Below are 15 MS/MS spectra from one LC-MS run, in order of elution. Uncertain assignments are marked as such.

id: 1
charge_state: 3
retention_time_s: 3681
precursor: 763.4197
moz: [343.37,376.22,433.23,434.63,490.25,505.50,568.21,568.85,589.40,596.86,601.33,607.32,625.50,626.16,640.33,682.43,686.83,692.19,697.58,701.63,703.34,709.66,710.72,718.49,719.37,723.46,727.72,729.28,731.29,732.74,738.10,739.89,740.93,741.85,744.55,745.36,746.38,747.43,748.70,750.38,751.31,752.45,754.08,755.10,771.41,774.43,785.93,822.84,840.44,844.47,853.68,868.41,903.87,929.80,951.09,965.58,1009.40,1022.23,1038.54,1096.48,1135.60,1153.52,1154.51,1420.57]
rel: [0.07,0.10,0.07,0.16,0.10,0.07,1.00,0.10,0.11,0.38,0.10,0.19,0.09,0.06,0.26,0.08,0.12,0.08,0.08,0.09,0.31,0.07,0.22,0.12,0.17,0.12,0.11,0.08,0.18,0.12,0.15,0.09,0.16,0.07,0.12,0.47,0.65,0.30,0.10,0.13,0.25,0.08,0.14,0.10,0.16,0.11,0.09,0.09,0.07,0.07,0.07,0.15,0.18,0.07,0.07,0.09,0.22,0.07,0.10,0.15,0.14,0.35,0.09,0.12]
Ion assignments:
y1 +K[TMT6plex]	376.22
y2 +G	433.23
y4 +PA	601.33
y6 +P[Oxidation]G	771.41
y7 +P	868.41
y7++	434.63
y9 +P[Oxidation]G	1038.54
y10 +P	1135.60
y10++	568.21
y11++ +G	596.86
y19++	951.09
b9	1009.40
b10 +S	1096.48
b11 +G	1153.52
b13++ +PP[Oxidation]	682.43
b14 +G	1420.57
b14++	710.72
b17++ +PP[Oxidation]G	844.47
b15-H2O++	750.38
y12++ or y5-H2O	640.33
b11 M+1	1154.51
Best hit: [TMT6plex]-TGPP[Oxidation]GPSGISGPP[Oxidation]GPP[Oxidation]GPAGK[TMT6plex]
Probability correct: 35%
Next best: -

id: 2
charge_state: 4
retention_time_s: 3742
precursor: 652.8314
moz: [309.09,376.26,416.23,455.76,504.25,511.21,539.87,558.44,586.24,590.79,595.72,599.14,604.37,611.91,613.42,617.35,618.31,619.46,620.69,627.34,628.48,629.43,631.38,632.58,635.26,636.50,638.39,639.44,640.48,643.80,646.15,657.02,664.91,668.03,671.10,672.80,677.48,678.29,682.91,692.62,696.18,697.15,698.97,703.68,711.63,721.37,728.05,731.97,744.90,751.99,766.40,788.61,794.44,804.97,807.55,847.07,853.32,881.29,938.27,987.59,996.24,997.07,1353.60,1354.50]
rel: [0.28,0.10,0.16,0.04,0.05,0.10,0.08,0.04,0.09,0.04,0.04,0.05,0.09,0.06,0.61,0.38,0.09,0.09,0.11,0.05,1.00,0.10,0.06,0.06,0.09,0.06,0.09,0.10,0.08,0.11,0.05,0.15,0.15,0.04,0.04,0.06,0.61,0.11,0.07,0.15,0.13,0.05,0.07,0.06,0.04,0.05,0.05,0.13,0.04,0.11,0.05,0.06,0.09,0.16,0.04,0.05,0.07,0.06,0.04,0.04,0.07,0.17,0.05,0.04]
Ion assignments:
y1 +K[TMT6plex]	376.26
y3 +GA	504.25
y4 +P[Oxidation]	617.35
y4++	309.09
y11++	628.48
y12++ +G	657.02
y13++ +A	692.62
y15++ +GF	794.44
b2 +[TMT6plex]-GE	416.23
b4 +P[Oxidation]G	586.24
b7 +PP[Oxidation]G	853.32
b10++ +PAG	539.87
b11++ +F	613.42
b13 +AG	1353.60
b13++	677.48
b20-H2O++	987.59
b3-H2O or b9++	511.21
y4 M+1	618.31
b13 M+1	1354.50
Best hit: [TMT6plex]-GEP[Oxidation]GPP[Oxidation]GPAGFAGPP[Oxidation]GADGQP[Oxidation]GAK[TMT6plex]
Probability correct: 35%
Next best: -

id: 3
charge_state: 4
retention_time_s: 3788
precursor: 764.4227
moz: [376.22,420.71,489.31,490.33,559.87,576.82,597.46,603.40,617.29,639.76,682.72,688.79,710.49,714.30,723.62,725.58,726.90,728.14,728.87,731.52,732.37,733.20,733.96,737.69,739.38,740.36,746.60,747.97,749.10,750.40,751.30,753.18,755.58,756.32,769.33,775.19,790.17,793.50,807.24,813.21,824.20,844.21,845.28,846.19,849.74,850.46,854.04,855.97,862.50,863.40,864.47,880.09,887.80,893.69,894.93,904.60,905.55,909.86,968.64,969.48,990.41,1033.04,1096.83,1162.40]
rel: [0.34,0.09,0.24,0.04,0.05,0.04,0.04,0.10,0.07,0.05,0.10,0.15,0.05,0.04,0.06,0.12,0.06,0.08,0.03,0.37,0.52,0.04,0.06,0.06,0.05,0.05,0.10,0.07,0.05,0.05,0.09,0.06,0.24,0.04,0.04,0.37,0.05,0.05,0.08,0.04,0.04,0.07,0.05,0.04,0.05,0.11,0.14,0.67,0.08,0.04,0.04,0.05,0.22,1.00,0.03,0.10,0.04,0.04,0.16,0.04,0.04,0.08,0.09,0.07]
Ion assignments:
y1 +K[TMT6plex]	376.22
y2 +L	489.31
y3 +Q	617.29
y4 +N	731.52
y5 +M	862.50
y6 +Q	990.41
b4++	420.71
b11++	682.72
b13++ +GG	739.38
b14++ +T	790.17
b15++ +Q	854.04
b16++ +T	904.60
b17++ +Q	968.64
b19++ +QQ	1096.83
y2 M+1	490.33
y5 M+1	863.40
Best hit: [TMT6plex]-GPVK[TMT6plex]PTGGPGGGGTQTQQQMNQLK[TMT6plex] with an M+1 precursor
Probability correct: 75%
Next best: [TMT6plex]-GPVK[TMT6plex]PTGGPGGGGTQTQ[Deamidated]QQMNQLK[TMT6plex] (5%)

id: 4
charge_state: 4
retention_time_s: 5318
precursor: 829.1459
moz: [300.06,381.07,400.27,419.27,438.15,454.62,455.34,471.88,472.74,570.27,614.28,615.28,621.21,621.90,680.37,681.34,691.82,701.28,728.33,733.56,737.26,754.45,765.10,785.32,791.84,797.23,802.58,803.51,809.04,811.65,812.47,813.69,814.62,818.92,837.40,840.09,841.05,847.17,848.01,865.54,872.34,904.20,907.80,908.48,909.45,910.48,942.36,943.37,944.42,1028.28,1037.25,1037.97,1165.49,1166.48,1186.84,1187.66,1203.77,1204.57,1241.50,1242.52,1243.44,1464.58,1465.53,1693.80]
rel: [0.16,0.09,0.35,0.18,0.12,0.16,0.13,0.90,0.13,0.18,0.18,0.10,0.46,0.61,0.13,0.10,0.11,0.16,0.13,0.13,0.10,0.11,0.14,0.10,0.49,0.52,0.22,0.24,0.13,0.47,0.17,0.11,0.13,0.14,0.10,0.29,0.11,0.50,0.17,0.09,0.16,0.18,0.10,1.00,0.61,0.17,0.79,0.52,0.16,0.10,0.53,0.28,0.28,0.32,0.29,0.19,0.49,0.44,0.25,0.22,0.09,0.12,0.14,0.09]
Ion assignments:
y6	614.28
y7 +S	701.28
y10 +P[Oxidation]GA	942.36
y10++	471.88
y13 +P[Oxidation]GE	1241.50
y13++	621.21
y17++	811.65
y18++ +G	840.09
y19++ +Q	904.20
y25++	1203.77
b2 +[TMT6plex]-GL	400.27
b4 +P[Oxidation]G	570.27
b7 +PP[Oxidation]G	837.40
b8 +A	908.48
b16++	847.17
b20++	1037.25
b23++ +P[Oxidation]GE	1186.84
y17-H2O++	802.58
y6 M+1	615.28
b8 M+1	909.45
y10 M+1	943.37
y13 M+1	1242.52
Best hit: [TMT6plex]-GLP[Oxidation]GPP[Oxidation]GAP[Oxidation]GPQGFQGPPGEP[Oxidation]GEP[Oxidation]GASGPMGPR
Probability correct: 35%
Next best: -

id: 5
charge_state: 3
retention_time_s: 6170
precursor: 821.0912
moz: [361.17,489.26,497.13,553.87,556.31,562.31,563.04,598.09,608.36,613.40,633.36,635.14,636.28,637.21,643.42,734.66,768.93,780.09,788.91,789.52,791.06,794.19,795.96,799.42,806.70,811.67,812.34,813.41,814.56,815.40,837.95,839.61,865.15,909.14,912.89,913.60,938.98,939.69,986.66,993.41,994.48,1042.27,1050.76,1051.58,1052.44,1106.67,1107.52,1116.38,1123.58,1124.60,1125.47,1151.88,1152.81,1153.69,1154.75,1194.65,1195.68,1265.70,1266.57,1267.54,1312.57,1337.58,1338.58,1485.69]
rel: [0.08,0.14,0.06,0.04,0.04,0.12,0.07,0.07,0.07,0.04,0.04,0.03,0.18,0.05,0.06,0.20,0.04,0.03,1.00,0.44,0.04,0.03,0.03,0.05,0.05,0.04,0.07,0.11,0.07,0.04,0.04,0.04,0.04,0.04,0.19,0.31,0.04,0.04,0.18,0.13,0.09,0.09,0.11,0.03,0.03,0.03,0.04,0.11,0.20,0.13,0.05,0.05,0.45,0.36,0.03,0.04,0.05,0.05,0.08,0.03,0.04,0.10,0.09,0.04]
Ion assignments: nothing assigned
Best hit: no peptide assigned

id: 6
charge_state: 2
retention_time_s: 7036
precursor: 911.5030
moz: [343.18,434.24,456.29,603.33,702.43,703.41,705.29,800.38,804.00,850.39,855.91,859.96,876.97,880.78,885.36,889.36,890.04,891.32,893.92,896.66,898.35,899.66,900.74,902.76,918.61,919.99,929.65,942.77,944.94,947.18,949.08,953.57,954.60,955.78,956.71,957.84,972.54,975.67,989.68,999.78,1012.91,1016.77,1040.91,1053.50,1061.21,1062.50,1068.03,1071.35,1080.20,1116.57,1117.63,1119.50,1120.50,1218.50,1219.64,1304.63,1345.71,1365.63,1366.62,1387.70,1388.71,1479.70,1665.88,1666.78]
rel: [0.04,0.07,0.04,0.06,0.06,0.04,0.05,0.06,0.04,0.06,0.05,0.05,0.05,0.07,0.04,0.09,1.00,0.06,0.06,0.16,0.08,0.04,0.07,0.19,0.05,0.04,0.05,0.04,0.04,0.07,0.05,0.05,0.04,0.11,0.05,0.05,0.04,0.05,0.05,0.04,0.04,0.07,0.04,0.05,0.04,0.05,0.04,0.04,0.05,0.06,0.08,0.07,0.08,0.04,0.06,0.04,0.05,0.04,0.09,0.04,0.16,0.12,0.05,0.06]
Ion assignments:
y11	1120.50
y12 +V	1219.64
y13 +F	1366.62
y14 +L	1479.70
b2 +[TMT6plex]-IL	456.29
b3 +F	603.33
b4 +V	702.43
b6 +SQ[Deamidated]	918.61
b7 +G	975.67
b8 +S	1062.50
b10 +EI	1304.63
precursor-H2O++	902.76
Best hit: [TMT6plex]-ILFVSQ[Deamidated]GSEIASQGR
Probability correct: 95%
Next best: -
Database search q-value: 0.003

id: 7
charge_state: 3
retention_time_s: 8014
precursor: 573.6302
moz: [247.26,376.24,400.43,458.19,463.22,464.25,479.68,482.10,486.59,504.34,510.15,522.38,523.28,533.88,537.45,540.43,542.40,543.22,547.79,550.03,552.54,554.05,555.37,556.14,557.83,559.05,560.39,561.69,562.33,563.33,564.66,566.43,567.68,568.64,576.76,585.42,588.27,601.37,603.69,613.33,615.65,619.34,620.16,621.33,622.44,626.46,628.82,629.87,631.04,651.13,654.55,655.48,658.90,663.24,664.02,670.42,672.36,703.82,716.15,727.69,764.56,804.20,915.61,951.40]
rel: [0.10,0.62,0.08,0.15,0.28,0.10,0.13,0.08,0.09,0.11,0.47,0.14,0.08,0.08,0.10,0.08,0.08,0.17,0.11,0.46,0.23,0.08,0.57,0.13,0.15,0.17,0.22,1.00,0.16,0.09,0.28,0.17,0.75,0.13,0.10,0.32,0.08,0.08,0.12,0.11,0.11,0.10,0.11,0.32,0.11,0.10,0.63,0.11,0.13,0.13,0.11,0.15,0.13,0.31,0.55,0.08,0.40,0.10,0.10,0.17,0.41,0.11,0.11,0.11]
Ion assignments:
y1 +K[TMT6plex]	376.24
y2 +S	463.22
y4 +AS	621.33
y6 +FF	915.61
y6++	458.19
y7++ +Q	522.38
y8++ +W	615.65
y9++ +P	664.02
b6	804.20
b7 +F	951.40
b9++ +FA	585.42
b10++ +S	628.82
b11++ +S	672.36
b8++ or y3	550.03
precursor-H2O+++	567.68
y2 M+1	464.25
y4 M+1	622.44
Best hit: TYQPWQFFASSK[TMT6plex]
Probability correct: 99%
Next best: -
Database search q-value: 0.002

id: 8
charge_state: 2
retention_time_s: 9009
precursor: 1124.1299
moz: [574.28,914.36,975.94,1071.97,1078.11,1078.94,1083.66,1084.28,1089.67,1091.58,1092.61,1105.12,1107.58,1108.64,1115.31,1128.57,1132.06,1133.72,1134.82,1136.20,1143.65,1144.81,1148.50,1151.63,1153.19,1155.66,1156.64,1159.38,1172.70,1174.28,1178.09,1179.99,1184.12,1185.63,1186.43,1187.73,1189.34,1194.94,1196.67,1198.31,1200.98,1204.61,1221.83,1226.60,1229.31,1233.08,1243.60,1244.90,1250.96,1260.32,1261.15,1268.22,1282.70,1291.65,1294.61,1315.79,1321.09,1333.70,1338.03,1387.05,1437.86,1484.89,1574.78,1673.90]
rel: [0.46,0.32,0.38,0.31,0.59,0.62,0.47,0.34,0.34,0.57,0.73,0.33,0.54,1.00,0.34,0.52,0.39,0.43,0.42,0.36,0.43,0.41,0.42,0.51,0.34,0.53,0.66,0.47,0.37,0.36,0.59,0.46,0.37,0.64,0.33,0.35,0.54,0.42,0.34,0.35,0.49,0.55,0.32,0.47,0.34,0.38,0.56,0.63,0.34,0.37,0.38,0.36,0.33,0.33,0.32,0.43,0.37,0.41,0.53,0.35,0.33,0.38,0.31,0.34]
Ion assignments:
y8	1091.58
y9 +L	1204.61
y10 +Q[Deamidated]	1333.70
y12 +LQ	1574.78
y13 +V	1673.90
b3 +[TMT6plex]-QTD	574.28
b6 +VLQ	914.36
b8 +Q[Deamidated]L	1156.64
b9 +S	1243.60
b11 +IQ	1484.89
precursor-H2O++	1115.31
Best hit: [TMT6plex]-QTDVLQQ[Deamidated]LSIQMANAK[TMT6plex]
Probability correct: 40%
Next best: -

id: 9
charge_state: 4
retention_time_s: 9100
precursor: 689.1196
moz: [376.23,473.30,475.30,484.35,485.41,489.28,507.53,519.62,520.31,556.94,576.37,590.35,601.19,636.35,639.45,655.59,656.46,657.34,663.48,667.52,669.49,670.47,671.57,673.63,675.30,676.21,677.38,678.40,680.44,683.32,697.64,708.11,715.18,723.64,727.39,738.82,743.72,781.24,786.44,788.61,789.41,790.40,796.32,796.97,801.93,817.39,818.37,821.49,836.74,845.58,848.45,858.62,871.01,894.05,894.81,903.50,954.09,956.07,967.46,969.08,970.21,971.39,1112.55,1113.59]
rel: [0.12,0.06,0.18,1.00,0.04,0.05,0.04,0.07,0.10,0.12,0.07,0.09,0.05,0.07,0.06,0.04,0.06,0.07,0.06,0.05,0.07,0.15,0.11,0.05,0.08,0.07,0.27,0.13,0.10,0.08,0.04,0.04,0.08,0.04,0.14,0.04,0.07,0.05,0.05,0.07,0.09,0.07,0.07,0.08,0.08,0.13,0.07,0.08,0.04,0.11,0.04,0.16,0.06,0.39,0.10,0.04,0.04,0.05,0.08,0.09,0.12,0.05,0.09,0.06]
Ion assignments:
y1 +K[TMT6plex]	376.23
y7	967.46
y7++	484.35
y10++ +WLA	669.49
y13++ +SC[Carbamidomethyl]G	821.49
y14++ +V	871.01
y16++ +PV	969.08
b2 +[TMT6plex]-MQ	489.28
b5 +SLQ	817.39
b8 +PVV	1112.55
b8++	556.94
b10++ +SC[Carbamidomethyl]	680.44
b12++ +GW	801.93
b13++ +L	858.62
b14++ +A	894.05
a5	789.41
b5 M+1	818.37
b8 M+1	1113.59
Best hit: [TMT6plex]-MQSLQPVVSC[Carbamidomethyl]GWLAPPPN[Deamidated]GQK[TMT6plex]
Probability correct: 80%
Next best: [TMT6plex]-MQSLQPVVSC[Carbamidomethyl]GWLAPPPNGQ[Deamidated]K[TMT6plex] (15%)

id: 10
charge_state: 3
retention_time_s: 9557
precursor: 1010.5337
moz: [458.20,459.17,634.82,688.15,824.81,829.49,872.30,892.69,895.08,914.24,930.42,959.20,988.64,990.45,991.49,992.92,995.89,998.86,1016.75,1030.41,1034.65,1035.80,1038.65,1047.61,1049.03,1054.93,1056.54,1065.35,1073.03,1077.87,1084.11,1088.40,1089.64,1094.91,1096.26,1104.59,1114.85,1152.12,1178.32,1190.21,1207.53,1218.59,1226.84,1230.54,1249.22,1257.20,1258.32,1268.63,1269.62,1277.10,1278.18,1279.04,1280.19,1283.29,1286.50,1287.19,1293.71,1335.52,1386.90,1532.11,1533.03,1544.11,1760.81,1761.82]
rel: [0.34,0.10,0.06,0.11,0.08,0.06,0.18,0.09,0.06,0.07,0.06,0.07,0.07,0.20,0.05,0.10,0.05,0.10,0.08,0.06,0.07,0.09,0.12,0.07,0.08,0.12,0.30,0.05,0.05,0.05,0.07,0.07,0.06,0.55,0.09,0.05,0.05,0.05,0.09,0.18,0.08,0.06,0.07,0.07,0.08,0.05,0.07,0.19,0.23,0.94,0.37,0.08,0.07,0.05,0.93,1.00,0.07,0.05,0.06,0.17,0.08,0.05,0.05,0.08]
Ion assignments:
y3 +PWR	458.20
y11	1268.63
y11++	634.82
y24++	1258.32
b6	829.49
b7 +T	930.42
b15++	824.81
b16 +L	1761.82
b20++	1073.03
b24++	1286.50
y24-H2O++	1249.22
b9-H2O	1056.54
y3 M+1	459.17
Best hit: [TMT6plex]-SVVNSITGSSN[Deamidated]VGDTLPTGQLSNIPWR
Probability correct: 45%
Next best: [TMT6plex]-SVVNSITGSSNVGDTLPTGQLSNIPWR with an M+1 precursor (5%)

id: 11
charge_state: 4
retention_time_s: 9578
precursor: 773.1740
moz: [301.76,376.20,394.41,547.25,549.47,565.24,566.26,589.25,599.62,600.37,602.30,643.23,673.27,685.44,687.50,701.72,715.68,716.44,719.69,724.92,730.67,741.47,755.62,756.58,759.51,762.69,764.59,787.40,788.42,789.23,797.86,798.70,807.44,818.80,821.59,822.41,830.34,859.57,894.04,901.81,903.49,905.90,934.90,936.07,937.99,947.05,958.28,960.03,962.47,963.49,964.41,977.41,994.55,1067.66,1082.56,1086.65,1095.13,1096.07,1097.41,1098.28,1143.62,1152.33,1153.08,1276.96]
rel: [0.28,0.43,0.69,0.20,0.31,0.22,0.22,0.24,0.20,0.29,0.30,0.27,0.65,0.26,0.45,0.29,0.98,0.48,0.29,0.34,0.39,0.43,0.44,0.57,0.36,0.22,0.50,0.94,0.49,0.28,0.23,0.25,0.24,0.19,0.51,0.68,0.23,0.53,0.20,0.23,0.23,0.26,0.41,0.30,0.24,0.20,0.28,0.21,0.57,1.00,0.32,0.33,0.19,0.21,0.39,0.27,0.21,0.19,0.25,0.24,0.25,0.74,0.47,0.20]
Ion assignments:
y1 +K[TMT6plex]	376.20
y3 +NV	589.25
y5 +PT	787.40
y5++	394.41
y12++	715.68
y20++	1153.08
b13++	830.34
b19++	1095.13
y8-H2O	1067.66
b13-H2O++	821.59
y5 M+1	788.42
Best hit: [TMT6plex]-DIAQQLQATC[Carbamidomethyl]TSLGSSIQGLPTNVK[TMT6plex] with an M+1 precursor
Probability correct: 75%
Next best: -

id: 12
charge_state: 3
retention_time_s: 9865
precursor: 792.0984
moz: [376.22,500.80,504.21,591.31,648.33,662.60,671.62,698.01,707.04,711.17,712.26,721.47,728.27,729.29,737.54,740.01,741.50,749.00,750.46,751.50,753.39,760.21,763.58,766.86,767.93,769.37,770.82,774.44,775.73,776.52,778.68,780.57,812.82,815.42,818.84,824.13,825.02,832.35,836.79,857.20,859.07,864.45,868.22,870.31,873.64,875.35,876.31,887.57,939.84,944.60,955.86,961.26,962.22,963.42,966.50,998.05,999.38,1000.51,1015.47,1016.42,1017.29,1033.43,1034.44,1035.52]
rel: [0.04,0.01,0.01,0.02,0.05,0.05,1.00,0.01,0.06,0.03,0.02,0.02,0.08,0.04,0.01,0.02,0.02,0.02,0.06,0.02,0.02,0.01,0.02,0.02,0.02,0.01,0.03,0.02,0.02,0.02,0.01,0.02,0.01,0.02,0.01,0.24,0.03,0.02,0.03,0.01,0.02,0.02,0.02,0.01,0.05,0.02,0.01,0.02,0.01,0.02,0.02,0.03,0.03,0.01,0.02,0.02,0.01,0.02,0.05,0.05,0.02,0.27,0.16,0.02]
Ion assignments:
y1 +K[TMT6plex]	376.22
y4 +GSQ	648.33
y11++	671.62
y12++ +A	707.04
y13++ +S	750.46
y14++ +F	824.13
y15++ +V	873.64
b7	728.27
b8 +F	875.35
b10 +SA	1033.43
b10-H2O	1015.47
b7 M+1	729.29
b8 M+1	876.31
b10 M+1	1034.44
Best hit: INC[Carbamidomethyl]VAAVFSAPPFPAAIGSQK[TMT6plex]
Probability correct: 99%
Next best: -
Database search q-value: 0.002

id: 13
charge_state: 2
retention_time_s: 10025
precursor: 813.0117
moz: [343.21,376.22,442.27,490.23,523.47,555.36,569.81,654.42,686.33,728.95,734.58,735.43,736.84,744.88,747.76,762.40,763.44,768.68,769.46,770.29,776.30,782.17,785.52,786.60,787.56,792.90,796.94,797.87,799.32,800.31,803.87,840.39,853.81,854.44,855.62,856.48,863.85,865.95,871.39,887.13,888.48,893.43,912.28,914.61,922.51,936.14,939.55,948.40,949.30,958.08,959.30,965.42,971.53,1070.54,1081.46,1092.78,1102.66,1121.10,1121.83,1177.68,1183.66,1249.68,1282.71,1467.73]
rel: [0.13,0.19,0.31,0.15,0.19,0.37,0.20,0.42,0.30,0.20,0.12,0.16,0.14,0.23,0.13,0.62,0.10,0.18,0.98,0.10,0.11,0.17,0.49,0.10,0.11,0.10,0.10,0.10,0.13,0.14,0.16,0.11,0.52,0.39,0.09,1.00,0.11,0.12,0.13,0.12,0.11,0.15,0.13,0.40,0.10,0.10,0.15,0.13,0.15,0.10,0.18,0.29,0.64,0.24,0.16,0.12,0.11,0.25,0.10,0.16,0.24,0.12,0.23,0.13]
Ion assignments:
y1 +K[TMT6plex]	376.22
y3 +YF	686.33
y4 +V	785.52
y5 +A	856.48
y6 +N[Deamidated]	971.53
y7 +V	1070.54
y8 +L	1183.66
y9 +V	1282.71
b1 +[TMT6plex]-L	343.21
b2 +V	442.27
b3 +L	555.36
b4 +V	654.42
b5 +N[Deamidated]	769.46
b6 +A	840.39
b7 +V	939.55
b8 +Y	1102.66
b9 +F	1249.68
b7-NH3	922.51
precursor-H2O++	803.87
b5 M+1	770.29
y4 M+1	786.60
Best hit: [TMT6plex]-LVLVN[Deamidated]AVYFK[TMT6plex]
Probability correct: 99%
Next best: -
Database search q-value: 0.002

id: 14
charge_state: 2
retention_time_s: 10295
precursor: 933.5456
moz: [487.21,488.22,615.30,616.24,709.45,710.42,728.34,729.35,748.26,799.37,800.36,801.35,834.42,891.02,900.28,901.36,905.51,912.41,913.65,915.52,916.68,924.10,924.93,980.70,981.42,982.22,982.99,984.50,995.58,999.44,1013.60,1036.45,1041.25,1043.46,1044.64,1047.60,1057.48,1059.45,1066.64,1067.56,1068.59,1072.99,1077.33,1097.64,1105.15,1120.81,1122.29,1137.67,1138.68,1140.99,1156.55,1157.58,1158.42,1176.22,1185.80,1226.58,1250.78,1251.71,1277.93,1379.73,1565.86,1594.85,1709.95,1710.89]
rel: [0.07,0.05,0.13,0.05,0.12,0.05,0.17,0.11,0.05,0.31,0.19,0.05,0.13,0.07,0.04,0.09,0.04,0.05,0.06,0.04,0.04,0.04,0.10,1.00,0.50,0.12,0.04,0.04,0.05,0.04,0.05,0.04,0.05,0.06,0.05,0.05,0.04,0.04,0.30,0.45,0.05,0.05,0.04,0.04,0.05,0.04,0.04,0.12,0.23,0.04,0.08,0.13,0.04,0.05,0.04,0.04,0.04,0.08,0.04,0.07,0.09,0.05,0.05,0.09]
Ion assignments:
y6	709.45
y9 +PFL	1066.64
y10 +A	1137.67
y11 +L	1250.78
y12 +Q[Deamidated]	1379.73
y14 +GE	1565.86
b3 +[TMT6plex]-AGE	487.21
b4 +Q[Deamidated]	616.24
b5 +L	729.35
b6 +A	800.36
b9 +PFL	1157.58
b13	1594.85
y6 M+1	710.42
b6 M+1	801.35
b9 M+1	1158.42
Best hit: [TMT6plex]-AGEQ[Deamidated]LAPFLPQLVPR
Probability correct: 25%
Next best: [TMT6plex]-AGEQLAPFLPQLVPR with an M+1 precursor (15%); [TMT6plex]-AGEQLAPFLPQ[Deamidated]LVPR (10%)

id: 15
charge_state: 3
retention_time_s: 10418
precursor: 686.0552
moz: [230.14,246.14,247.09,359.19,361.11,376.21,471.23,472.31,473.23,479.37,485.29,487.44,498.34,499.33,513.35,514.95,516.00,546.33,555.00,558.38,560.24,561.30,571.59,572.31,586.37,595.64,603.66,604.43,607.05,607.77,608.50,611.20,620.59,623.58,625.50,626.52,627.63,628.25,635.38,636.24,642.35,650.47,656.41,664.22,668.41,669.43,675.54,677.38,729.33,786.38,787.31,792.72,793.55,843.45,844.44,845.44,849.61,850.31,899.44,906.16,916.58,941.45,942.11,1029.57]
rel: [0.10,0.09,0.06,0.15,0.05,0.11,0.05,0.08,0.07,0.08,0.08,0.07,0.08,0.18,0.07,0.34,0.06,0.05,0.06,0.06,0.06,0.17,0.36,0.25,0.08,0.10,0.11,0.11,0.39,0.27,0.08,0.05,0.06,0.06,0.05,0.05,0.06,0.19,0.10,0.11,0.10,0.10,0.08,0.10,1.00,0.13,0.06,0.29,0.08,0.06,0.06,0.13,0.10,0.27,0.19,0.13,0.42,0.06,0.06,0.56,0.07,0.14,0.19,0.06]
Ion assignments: nothing assigned
Best hit: unassigned

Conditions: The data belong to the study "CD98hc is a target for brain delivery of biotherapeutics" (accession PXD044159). The sample material stems from Homo sapiens. Digestion of the proteins employed trypsin. The fragmentation method was CID, and the measurements were made on Orbitrap Fusion. Fragments were measured at unit resolution, so match them within 0.5 m/z.